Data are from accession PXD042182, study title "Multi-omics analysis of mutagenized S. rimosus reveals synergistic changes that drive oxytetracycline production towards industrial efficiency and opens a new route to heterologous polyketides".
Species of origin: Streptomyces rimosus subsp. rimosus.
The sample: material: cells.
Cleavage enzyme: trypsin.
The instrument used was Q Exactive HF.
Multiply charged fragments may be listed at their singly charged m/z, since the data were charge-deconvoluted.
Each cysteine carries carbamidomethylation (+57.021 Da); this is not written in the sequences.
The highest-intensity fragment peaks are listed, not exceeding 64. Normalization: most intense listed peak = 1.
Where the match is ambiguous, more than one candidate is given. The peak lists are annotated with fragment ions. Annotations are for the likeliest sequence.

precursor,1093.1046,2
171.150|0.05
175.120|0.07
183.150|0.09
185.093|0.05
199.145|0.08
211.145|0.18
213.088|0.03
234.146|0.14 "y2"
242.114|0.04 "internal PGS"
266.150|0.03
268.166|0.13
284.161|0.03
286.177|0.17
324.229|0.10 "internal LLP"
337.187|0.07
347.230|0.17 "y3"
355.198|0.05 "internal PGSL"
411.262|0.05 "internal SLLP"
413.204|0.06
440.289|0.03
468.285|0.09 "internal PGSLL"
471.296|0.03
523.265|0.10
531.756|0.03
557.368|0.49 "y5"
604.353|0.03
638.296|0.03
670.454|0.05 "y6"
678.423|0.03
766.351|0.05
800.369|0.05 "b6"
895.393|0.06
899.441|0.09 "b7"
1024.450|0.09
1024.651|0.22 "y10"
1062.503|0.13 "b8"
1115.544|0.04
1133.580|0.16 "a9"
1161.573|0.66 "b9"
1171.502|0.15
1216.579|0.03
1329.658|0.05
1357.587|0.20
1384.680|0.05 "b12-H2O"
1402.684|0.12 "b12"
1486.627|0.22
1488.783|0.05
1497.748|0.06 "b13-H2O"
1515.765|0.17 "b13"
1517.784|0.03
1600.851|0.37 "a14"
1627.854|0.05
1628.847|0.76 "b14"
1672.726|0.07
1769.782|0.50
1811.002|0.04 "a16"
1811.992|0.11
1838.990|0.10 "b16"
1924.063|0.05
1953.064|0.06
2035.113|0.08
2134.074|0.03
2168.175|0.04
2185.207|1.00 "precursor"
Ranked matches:
1. VRDWNEVYVPGSLLPIISK | 0.99
Elemental formula: C102H161N25O28
Cleavages seen: 9 of 18
Source protein: Glutamate synthase (NADPH) small chain (gltB2, A0ABY3Z900)
Position in protein: 24-42
Organism: Streptomyces rimosus
Measured neutral mass: 2184.195 Da